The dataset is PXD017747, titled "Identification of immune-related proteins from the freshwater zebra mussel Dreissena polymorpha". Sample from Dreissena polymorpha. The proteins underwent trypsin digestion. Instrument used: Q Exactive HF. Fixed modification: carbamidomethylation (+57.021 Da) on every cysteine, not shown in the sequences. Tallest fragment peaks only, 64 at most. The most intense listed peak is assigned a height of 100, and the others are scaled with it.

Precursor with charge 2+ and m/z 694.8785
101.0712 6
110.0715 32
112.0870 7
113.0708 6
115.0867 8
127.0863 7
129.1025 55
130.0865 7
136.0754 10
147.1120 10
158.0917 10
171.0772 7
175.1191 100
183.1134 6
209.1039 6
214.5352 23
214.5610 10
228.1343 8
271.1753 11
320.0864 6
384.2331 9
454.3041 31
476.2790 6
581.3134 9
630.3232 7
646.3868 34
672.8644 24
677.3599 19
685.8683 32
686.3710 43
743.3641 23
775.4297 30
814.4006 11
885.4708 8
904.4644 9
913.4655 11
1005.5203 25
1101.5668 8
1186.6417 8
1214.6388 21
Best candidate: LNRTEEAVSTLR (prob. 0.99)
Modifications: none
Calculated monoisotopic mass: 1387.7419 Da
Error: +0.4 ppm
Matched intensity: 60%
Bonds covered: 9 of 11
Protein's organism: Dreissena polymorpha
Measured neutral mass: 1387.742 Da
Order taken from the database: L1-N2, S9-T10
What each peak is:
Imm-R-NH3 112.0870
y1-NH3 158.0917
y1 175.1191
b2 228.1343
y2-NH3 271.1753
b3 384.2331
y4 476.2790
y10^2 581.3134
y6 646.3868
precursor-H2O^2 685.8683
precursor-NH3^2 686.3710
b6 743.3641
y7 775.4297
b7 814.4006
a8 885.4708
y8 904.4644
b8 913.4655
y9 1005.5203
b10 1101.5668
a11 1186.6417
b11 1214.6388